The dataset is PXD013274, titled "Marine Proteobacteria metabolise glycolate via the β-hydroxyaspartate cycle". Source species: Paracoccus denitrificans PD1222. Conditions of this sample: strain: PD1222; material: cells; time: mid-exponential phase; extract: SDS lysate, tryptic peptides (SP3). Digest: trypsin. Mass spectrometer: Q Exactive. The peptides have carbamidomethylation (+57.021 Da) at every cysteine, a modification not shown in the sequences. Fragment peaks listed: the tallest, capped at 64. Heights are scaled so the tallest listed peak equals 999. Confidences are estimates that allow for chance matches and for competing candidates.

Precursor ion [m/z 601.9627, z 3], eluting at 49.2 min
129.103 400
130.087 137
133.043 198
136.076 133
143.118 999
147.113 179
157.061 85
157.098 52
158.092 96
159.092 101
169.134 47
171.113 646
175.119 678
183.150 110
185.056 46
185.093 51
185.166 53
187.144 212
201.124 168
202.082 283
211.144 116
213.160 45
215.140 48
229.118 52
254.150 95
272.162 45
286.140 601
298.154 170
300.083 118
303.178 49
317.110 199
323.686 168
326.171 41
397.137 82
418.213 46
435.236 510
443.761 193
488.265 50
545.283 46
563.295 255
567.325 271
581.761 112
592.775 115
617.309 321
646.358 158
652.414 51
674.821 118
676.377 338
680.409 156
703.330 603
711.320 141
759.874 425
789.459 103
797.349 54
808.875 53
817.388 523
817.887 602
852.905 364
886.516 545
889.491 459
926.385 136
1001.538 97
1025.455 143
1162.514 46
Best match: VADLGDEETLDSRLDR [99%]
Formula: C73H122N22O31 | Monoisotopic mass: 1802.8646 Da | Intensity explained: 51% | Backbone bonds with an ion: 9 of 15 | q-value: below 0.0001
Fragment matches: 143.118: a2+, 175.119: y1+, 171.113: b2+, 703.330: y12++, 817.887: y14++ isotope, 286.140: b3+, 817.388: y14++, 759.874: y13++, 852.905: y15++, 617.309: y10++, 187.144: internal TL-CO, 201.124: internal DL-CO, 323.686: y5++, 646.358: y5+, 674.821: y11++, 158.092: y1-NH3+, 808.875: y14-NH3++, 229.118: internal DL, 488.265: y8++, 215.140: internal TL